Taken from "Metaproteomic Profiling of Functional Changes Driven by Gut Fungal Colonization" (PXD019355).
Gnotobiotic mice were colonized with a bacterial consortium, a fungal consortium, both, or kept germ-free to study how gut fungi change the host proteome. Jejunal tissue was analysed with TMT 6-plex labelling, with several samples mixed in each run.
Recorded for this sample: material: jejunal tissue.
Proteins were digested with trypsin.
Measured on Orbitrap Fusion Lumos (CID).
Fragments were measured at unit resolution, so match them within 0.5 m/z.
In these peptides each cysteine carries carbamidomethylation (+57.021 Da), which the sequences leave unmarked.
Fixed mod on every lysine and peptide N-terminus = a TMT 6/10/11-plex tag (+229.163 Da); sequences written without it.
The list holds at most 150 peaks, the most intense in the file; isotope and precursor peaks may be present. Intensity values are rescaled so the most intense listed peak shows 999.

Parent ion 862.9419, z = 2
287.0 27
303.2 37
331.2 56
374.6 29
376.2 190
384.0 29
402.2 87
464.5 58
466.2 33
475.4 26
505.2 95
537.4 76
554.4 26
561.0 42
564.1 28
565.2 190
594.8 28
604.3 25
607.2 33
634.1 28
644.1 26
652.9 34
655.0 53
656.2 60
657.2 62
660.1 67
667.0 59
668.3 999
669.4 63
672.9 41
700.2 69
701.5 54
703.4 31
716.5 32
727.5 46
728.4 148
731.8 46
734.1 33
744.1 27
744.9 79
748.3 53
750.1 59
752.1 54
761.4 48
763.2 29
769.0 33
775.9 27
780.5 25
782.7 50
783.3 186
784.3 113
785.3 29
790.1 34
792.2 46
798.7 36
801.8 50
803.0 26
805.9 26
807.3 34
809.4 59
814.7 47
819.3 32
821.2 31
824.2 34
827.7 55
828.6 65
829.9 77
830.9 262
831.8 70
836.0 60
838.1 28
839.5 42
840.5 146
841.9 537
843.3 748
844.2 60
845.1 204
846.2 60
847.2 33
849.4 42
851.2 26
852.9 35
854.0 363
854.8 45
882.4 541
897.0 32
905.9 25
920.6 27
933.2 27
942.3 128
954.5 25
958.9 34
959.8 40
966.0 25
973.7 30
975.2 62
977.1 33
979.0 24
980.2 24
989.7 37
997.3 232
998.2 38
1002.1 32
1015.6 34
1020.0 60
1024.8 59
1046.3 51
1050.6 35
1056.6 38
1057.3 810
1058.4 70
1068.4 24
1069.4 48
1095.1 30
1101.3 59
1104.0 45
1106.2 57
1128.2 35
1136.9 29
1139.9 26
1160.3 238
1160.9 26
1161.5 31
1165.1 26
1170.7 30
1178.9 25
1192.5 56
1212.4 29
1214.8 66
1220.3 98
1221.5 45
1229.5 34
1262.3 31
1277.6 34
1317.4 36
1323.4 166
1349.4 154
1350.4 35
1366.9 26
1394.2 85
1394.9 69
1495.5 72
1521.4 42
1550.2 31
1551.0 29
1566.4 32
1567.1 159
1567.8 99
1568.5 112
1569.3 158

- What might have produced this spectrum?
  {"TAYYDVDYEK": "99%"}

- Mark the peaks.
  303.2 a1 | 331.2 b1 | 376.2 y1 | 402.2 b2 | 505.2 y2 | 565.2 b3 | 668.3 y3 | 669.4 y3 M+1 | 700.2 a4 | 728.4 b4 | 783.3 y4 | 784.3 y4 M+1 | 843.3 b5 | 844.2 b5 M+1 | 854.0 p-18(2+) | 882.4 y5 | 942.3 b6 | 997.3 y6 | 998.2 y6 M+1 | 1057.3 b7 | 1058.4 b7 M+1 | 1160.3 y7 | 1220.3 b8 | 1221.5 b8 M+1 | 1323.4 y8 | 1349.4 b9 | 1350.4 b9 M+1 | 1394.2 y9

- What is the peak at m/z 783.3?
  m/z: 783.3 | Ion: y4 | Description: the last 4 residues (DYEK), charge 1+

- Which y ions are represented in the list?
  y1, y2, y3, y4, y5, y6, y7, y8 and y9.